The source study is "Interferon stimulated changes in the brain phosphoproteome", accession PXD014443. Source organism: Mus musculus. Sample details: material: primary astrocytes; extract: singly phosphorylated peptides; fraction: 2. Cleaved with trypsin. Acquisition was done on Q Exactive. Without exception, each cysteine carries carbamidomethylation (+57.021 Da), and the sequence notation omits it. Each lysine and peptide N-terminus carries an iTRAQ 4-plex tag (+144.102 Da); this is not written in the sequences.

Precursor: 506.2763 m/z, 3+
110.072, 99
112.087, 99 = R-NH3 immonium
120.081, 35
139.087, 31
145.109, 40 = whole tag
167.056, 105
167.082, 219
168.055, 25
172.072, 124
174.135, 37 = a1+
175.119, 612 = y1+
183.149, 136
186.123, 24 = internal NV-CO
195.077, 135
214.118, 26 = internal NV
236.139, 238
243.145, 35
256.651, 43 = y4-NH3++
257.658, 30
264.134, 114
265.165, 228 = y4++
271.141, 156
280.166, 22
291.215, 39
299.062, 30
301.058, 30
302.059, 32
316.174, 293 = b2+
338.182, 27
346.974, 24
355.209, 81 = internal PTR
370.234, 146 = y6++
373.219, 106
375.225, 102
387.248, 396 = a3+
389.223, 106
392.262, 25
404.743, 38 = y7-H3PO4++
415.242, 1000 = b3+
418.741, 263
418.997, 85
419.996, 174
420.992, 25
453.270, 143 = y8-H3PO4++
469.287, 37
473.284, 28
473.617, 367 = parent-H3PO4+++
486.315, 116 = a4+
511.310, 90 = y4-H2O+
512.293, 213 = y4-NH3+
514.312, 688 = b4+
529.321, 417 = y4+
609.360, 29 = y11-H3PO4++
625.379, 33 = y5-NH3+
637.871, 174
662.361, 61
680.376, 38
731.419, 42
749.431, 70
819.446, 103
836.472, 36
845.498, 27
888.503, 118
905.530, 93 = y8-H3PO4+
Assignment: GNVVPS[Phospho]PLPTRR - 99%
Modifications: phosphorylation on S6
Calculated monoisotopic mass: 1515.8045 Da
Precursor mass error: +1.7 ppm
Explained intensity: 61%
Bonds covered: 6 of 11
Protein match: Calcium-regulated heat stable protein 1 (Carhsp1, Q9CR86)
Position in protein: 37-48
Neutral mass: 1515.807 Da